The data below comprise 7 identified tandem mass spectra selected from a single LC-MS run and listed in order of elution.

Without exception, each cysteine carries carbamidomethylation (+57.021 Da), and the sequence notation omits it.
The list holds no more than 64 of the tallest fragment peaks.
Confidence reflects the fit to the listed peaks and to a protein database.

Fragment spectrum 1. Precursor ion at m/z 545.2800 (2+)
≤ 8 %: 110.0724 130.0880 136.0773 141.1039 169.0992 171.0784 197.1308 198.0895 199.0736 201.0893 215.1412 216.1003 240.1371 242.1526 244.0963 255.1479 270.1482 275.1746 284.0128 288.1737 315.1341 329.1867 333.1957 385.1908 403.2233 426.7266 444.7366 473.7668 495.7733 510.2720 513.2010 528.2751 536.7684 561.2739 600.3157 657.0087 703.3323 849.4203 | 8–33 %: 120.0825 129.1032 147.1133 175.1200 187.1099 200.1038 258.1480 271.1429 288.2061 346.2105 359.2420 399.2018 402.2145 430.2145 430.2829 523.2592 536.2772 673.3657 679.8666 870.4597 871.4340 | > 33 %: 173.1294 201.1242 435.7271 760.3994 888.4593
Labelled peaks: 175.12 (y1 +R); 288.21 (y2 +L); 359.24 (y3 +A); 430.28 (y4 +A); 673.37 (y6 +EN); 760.40 (y7 +S); 888.46 (y8 +Q); 444.74 (y8(2+)); 201.12 (b2 +SL); 329.19 (b3 +Q); 870.46 (y8-H2O); 871.43 (y8-NH3); 435.73 (y8-H2O(2+)); 173.13 (a2); 536.28 (precursor-NH3(2+)); 198.09 (internal QS-H2O); 216.10 (internal QS); 242.15 (internal LQ); 244.10 (internal EN); 315.13 (internal ENA)
Best candidate: SLQSENAALR via the M+1 peak
Conf.: fairly confident, 90%
Modifications: none; Bonds covered: 7 of 9; Protein match: Homeobox protein cut-like 1 (CUX1, P39880); Taxon: Homo sapiens; Precursor neutral mass: 1088.545 Da (M+1 peak)

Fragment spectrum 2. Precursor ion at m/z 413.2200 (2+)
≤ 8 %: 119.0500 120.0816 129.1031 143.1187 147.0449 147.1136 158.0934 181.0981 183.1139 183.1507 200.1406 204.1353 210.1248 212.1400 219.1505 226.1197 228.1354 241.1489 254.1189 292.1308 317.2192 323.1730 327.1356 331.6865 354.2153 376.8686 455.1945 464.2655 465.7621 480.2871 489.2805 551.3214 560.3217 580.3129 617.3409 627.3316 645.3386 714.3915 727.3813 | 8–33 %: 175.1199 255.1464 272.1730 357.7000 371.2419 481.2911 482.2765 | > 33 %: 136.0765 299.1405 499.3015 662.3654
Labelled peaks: 175.12 (y1 +R); 272.17 (y2 +P); 371.24 (y3 +V); 499.30 (y4 +Q); 662.37 (y5 +Y); 331.69 (y5(2+)); 327.14 (b2 +YY); 455.19 (b3 +Q); 158.09 (y1-NH3); 255.15 (y2-NH3); 354.22 (y3-NH3); 481.29 (y4-H2O); 482.28 (y4-NH3); 645.34 (y5-NH3); 323.17 (y5-NH3(2+)); 299.14 (a2); 200.14 (internal QV-CO); 228.14 (internal QV); 292.13 (internal YQ); 136.08 (immonium Y)
Best candidate: YYQVPR
Conf.: confident, 99%
Modifications: none; Bonds covered: 5 of 5; Protein match: Guanylate-binding protein 2 (GBP2, P32456); Taxon: Homo sapiens; Precursor neutral mass: 824.425 Da

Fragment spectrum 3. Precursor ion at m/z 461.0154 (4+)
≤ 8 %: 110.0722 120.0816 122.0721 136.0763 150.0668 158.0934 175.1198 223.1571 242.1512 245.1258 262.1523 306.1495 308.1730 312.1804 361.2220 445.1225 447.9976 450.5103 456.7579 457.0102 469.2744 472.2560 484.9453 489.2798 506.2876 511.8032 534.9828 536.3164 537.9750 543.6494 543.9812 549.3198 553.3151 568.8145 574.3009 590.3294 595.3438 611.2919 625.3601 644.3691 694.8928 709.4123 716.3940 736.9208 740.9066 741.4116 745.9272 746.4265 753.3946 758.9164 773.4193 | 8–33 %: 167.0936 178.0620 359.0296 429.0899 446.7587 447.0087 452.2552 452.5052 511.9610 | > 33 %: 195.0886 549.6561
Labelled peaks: 175.12 (y1 +R); 262.15 (y2 +S); 361.22 (y3 +V); 489.28 (y4 +Q); 590.33 (y5 +T); 753.39 (y6 +Y); 568.81 (y9(2+) +NLR); 625.36 (y10(2+) +L); 469.27 (y11(3+) +R); 511.96 (y12(3+) +Q); 549.66 (y13(3+) +I); 595.34 (y14(3+) +H); 446.76 (y14(4+)); 195.09 (b2 +GH); 308.17 (b3 +I); 740.91 (b12(2+)); 158.09 (y1-NH3); 245.13 (y2-NH3); 472.26 (y4-NH3); 694.89 (y11-NH3(2+)); 536.32 (b9-NH3(2+)); 167.09 (a2); 456.76 (precursor-NH3(4+)); 242.15 (internal IQ); 110.07 (immonium H); 136.08 (immonium Y); 447.01 (y14(4+) isotope); 457.01 (precursor-NH3(4+) isotope); 741.41 (b12(2+) isotope)
Best candidate: GHIQRLNLRYTQVSR
Conf.: confident, 99%
Modifications: none; Bonds covered: 12 of 14; Protein match: Glycerophosphodiester phosphodiesterase domain-containing protein 5 (GDPD5, Q8WTR4); Taxon: Homo sapiens; Precursor neutral mass: 1840.032 Da

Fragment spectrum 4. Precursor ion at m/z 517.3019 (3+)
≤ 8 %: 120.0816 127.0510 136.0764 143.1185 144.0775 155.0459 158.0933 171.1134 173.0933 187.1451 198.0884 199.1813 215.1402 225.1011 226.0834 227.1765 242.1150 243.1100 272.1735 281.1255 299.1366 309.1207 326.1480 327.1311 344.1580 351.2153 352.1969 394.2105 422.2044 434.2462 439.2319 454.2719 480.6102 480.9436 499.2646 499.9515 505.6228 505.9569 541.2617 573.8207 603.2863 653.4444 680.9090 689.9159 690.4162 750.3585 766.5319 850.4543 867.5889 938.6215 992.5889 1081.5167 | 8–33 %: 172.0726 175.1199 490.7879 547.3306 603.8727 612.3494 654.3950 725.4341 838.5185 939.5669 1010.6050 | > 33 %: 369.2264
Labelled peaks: 175.12 (y1 +R); 272.17 (y2 +P); 369.23 (y3 +P); 434.25 (y7(2+)); 490.79 (y8(2+) +L); 547.33 (y9(2+) +L); 603.87 (y10(2+) +L); 654.40 (y11(2+) +T); 689.92 (y12(2+) +A); 172.07 (b2 +GN); 243.11 (b3 +A); 344.16 (b4 +T); 158.09 (y1-NH3); 351.22 (y3-H2O); 352.20 (y3-NH3); 850.45 (y7-NH3); 680.91 (y12-H2O(2+)); 155.05 (b2-NH3); 225.10 (b3-H2O); 226.08 (b3-NH3); 326.15 (b4-H2O); 327.13 (b4-NH3); 439.23 (b5-H2O); 144.08 (a2); 173.09 (internal AT); 187.15 (internal TL-CO); 199.18 (internal LL-CO); 215.14 (internal TL); 227.18 (internal LL); 499.26 (internal NLRD); 690.42 (y12(2+) isotope)
Best candidate: GNATLLLNLRDPPR
Conf.: confident, 99%
Modifications: none; Bonds covered: 9 of 13; Protein match: Glycerophosphodiester phosphodiesterase domain-containing protein 5 (GDPD5, Q8WTR4); Taxon: Homo sapiens; Precursor neutral mass: 1548.884 Da

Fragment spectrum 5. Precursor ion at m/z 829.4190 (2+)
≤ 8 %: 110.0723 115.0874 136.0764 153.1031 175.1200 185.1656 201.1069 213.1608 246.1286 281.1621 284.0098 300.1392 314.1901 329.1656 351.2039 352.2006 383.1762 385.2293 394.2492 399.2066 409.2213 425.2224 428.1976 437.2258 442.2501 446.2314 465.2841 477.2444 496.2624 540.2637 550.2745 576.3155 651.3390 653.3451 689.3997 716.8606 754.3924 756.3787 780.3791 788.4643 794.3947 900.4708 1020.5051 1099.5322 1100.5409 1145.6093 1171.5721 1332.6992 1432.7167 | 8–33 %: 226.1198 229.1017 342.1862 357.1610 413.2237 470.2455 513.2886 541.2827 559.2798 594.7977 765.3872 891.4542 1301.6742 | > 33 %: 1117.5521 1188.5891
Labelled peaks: 175.12 (y1 +R); 409.22 (y3 +SF); 540.26 (y4 +M); 653.35 (y5 +L); 754.39 (y6 +T); 891.45 (y7 +H); 446.23 (y7(2+)); 1020.51 (y8 +E); 1117.55 (y9 +P); 559.28 (y9(2+)); 1188.59 (y10 +A); 594.80 (y10(2+)); 1301.67 (y11 +L); 651.34 (y11(2+)); 1432.72 (y12 +M); 716.86 (y12(2+)); 765.39 (y13(2+) +P); 226.12 (b3 +GAP); 357.16 (b4 +M); 470.25 (b5 +L); 541.28 (b6 +A); 437.23 (y7-H2O(2+)); 1099.53 (y9-H2O); 550.27 (y9-H2O(2+)); 1171.57 (y10-NH3); 756.38 (y13-H2O(2+)); 329.17 (a4); 442.25 (a5); 513.29 (a6); 201.11 (internal PM-CO); 229.10 (internal PM); 300.14 (internal APM); 342.19 (internal PML); 352.20 (internal HTL); 413.22 (internal APML); 110.07 (immonium H)
Best candidate: GAPMLAPEHTLMSFR
Conf.: confident, 99%
Modifications: none; Bonds covered: 12 of 14; Protein match: Glycerophosphodiester phosphodiesterase domain-containing protein 5 (GDPD5, Q8WTR4); Taxon: Homo sapiens; Precursor neutral mass: 1656.823 Da

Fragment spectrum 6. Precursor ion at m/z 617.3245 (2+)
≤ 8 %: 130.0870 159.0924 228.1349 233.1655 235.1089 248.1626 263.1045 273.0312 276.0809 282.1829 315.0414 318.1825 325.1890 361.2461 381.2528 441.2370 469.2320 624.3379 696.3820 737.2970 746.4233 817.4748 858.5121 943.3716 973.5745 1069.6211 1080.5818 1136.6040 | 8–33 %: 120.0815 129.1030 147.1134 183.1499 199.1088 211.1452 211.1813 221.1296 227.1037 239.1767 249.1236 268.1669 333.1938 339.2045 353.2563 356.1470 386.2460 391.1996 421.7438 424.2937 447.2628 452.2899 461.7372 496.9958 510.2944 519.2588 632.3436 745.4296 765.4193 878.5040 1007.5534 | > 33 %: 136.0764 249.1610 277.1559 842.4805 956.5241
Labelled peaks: 147.11 (y1 +K); 333.19 (y2 +W); 519.26 (y4 +GE); 632.34 (y5 +L); 745.43 (y6 +L); 842.48 (y7 +P); 421.74 (y7(2+)); 956.52 (y8 +N); 277.16 (b2 +YL); 391.20 (b3 +N); 129.10 (y1-H2O); 130.09 (y1-NH3); 249.16 (a2); 183.15 (internal PL-CO); 211.15 (internal PL); 228.13 (internal LN); 325.19 (internal LNP); 381.25 (internal PLLG); 510.29 (internal PLLGE); 136.08 (immonium Y); 159.09 (immonium W)
Best candidate: YLNPLLGEWK via the M+1 peak
Conf.: fairly confident, 90%
Modifications: none; Bonds covered: 7 of 9; Protein match: Kelch-like protein 22 (KLHL22, Q53GT1); Taxon: Homo sapiens; Precursor neutral mass: 1232.634 Da (M+1 peak)

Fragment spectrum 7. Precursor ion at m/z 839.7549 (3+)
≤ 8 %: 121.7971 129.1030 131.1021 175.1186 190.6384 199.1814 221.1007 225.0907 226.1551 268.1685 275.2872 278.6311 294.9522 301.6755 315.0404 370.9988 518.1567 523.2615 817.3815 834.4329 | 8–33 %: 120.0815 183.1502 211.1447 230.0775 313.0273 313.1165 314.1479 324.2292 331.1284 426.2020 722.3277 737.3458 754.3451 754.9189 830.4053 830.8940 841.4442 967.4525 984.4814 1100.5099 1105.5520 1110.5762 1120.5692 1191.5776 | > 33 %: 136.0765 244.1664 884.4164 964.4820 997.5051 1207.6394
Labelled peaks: 244.17 (y2 +PK); 737.35 (y6); 884.42 (y7 +F); 997.51 (y8 +I); 1110.58 (y9 +I); 1207.64 (y10 +P); 230.08 (b2 +DN); 331.13 (b3 +T); 984.48 (b9); 129.10 (y1-H2O); 226.16 (y2-H2O); 964.48 (y16-H2O(2+)); 313.12 (b3-H2O); 426.20 (b4-H2O); 967.45 (b9-NH3); 183.15 (internal PI-CO); 211.14 (internal PI); 314.15 (internal QGQ); 324.23 (internal PII); 120.08 (immonium F); 136.08 (immonium Y)
Best candidate: DNTIQGQQVYYPIIFSQYDPK
Conf.: fairly confident, 90%
Modifications: none; Bonds covered: 9 of 20; Protein match: Chondroitin sulfate synthase 3 (CHSY3, Q70JA7); Taxon: Homo sapiens; Precursor neutral mass: 2516.243 Da

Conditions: Derived from Homo sapiens. The proteins had been digested by trypsin. For these spectra the fragmentation method was HCD.